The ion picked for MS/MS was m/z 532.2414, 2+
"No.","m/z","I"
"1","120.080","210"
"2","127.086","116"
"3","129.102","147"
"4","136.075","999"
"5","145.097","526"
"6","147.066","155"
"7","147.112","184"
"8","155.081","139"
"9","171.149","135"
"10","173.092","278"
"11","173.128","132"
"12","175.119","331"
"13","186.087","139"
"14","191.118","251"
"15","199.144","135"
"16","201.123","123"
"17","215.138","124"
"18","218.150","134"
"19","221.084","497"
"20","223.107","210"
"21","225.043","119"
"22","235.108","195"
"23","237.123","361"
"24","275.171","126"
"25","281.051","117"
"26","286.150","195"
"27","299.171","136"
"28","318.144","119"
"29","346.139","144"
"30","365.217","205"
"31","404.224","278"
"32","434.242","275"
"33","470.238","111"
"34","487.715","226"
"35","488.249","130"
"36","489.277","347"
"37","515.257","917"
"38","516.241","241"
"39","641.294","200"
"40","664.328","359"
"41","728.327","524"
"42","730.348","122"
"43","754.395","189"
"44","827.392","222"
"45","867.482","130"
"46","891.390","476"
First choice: ATYSM(+15.99)EFAK, 0.99
Modifications: oxidation on M5
Formula: C47H70N10O16S
Calculated monoisotopic mass: 1062.4692 Da
Mass error: -0.9 ppm
Matched intensity: 44%
Bond coverage: 6 of 8
Measured neutral mass: 1062.468 Da
Peak identities: immonium Y 136.075; a2 145.097; y6 728.327; y7 891.390; y6-CH4SO 664.328; b2 173.092; y8-H2O²⁺ 487.715; y7-CH4SO 827.392; immonium F 120.080; y3 365.217; y5 641.294; y1 147.112; y1-H2O 129.102; b2-H2O 155.081; y2 218.150; y2-NH3 201.123; b3-H2O 318.144

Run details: Recorded for this sample: material: biological traces on historical clothing; extract: SDS-PAGE single band, trypsin digest. Digestion of the proteins employed trypsin. Spectrometer: Orbitrap Astral.